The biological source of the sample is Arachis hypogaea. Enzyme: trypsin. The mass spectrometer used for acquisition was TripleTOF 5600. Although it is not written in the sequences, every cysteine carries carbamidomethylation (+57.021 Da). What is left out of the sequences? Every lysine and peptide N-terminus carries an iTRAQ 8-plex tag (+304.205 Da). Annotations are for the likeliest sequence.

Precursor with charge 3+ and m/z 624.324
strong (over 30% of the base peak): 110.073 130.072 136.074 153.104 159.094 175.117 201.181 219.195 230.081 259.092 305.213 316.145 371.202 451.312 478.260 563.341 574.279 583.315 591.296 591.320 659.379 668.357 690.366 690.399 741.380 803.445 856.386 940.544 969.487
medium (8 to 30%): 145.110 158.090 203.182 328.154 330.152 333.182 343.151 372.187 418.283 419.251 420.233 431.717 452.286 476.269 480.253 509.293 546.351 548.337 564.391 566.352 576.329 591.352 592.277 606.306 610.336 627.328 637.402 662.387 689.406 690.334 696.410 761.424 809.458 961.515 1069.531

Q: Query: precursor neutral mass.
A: The expression (m/z − 1.00728) × 3 evaluates to 1869.950 Da.

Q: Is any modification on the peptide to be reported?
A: No, nothing to report.

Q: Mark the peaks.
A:
- b3, 591.296
- y10(2+), 591.320
- b4, 690.366
- y6, 741.380
- y7, 856.386
- b5, 803.445
- y8, 969.487
- y1, 175.117
- b3-NH3, 574.279
- y1-NH3, 158.090
- y3, 333.182
- y5, 627.328
- y4, 480.253
- b2, 476.269

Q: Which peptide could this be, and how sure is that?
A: GNDVIVIDNFFTGR
Est. probability: 0.99
Alternative assignments: none close

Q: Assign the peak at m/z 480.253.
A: Peak m/z 480.253 -> y4: the last 4 residues (FTGR), charge 1+.